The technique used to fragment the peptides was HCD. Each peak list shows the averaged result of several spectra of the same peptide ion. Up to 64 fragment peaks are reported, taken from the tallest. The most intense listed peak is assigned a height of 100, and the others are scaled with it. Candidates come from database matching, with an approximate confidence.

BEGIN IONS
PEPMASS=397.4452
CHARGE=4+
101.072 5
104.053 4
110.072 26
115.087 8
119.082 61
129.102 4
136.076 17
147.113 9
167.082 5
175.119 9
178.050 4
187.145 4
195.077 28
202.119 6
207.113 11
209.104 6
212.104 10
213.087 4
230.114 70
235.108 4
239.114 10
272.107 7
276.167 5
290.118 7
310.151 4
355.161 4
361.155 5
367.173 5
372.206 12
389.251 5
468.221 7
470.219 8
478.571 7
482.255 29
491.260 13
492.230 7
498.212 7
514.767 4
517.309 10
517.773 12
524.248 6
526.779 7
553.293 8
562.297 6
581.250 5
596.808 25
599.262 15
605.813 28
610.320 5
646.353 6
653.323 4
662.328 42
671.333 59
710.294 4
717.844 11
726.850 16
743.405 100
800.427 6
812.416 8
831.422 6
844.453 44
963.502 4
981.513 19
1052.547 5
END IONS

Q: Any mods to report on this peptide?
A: Modified: yes (oxidation on M3).

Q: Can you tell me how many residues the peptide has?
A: Residues: 14.

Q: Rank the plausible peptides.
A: TQM(+15.99)SAAHTPEQITR
Est. probability: 0.99
Also possible: none

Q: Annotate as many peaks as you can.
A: 101.072 (Imm-Q) | 104.053 (Imm-M) | 110.072 (Imm-H) | 175.119 (y1) | 202.119 (a2) | 209.104 (int(AH)) | 212.104 (b2-H2O) | 213.087 (b2-NH3) | 230.114 (b2) | 239.114 (int(HT)) | 276.167 (y2) | 310.151 (int(AHT)) | 355.161 (int(PEQ)) | 367.173 (int(SAAH)) | 372.206 (y6²⁺) | 389.251 (y3) | 482.255 (y8-H2O²⁺) | 491.260 (y8²⁺) | 517.309 (y4) | 517.773 (y9-H2O²⁺) | 526.779 (y9²⁺) | 553.293 (y10-H2O²⁺) | 562.297 (y10²⁺) | 596.808 (y11-H2O²⁺) | 605.813 (y11²⁺) | 646.353 (y5) | 743.405 (y6) | 844.453 (y7) | 963.502 (y8-H2O) | 981.513 (y8) | 1052.547 (y9)